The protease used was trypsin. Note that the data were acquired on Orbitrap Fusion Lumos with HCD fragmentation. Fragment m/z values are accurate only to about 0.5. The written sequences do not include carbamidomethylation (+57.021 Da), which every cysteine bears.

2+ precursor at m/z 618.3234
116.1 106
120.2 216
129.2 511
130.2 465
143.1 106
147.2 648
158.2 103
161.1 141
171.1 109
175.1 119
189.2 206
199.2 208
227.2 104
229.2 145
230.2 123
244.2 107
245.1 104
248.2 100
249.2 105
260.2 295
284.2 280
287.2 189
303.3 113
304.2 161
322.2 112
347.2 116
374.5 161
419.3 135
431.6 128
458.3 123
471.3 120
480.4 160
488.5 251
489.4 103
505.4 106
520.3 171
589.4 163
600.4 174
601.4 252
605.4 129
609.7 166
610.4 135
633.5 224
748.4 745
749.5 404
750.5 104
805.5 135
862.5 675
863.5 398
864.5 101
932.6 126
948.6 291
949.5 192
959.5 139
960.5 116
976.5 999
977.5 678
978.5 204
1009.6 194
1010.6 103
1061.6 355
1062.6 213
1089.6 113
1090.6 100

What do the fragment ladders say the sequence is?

Neutral mass 1234.632 Da (precursor m/z 618.3234, 2+).

y series, C-terminal residue first, counted from water plus a proton (19.018):
y1 147.2: +128.2 = K/Q
y2 260.2: +113.0 = L/I
y3 374.5: +114.3 = N
y4 488.5: +114.0 = N
y 932.6: +444.1 = residues left unassigned
Between the last y ion and the whole peptide (MH+): 303.0 = perhaps F + R, or M(+15.99) + R (order unknown)

b series, reading in from the N-terminus, initial value a proton (1.007):
b2 304.2: +303.2 = perhaps F + R, or M(+15.99) + R (order unknown)
b3 419.3: +115.1 = D
b4 520.3: +101.0 = T
b5 633.5: +113.2 = L/I
b6 748.4: +114.9 = D
b7 862.5: +114.1 = N
b8 976.5: +114.0 = N
b9 1089.6: +113.1 = L/I
From the last b ion up to MH+ less water: 128.0 = K/Q

Combined: (303.2 Da)DTLDNNL(K/Q). These steps give only the mass of each gap. Any L could be I.

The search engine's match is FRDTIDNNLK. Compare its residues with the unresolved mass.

FR weighs 303.170, for the gap of 303.2.
Total: 1234.631 Da calculated, 1234.632 Da from the precursor.

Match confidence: almost certain, 99%
Fragment assignments: y1 = 147.2 | y2 = 260.2 | y3 = 374.5 | y4 = 488.5 | y8 = 932.6 | b2 = 304.2 | b3 = 419.3 | b4 = 520.3 | b5 = 633.5 | b6 = 748.4 | b7 = 862.5 | b8 = 976.5 | b9 = 1089.6 | y1-H2O = 129.2 | b2-NH3 = 287.2 | b8-NH3 = 959.5 | a5 = 605.4 | a8 = 948.6 | y4 iso1 = 489.4 | b6 iso1 = 749.5 | b7 iso1 = 863.5 | b8 iso1 = 977.5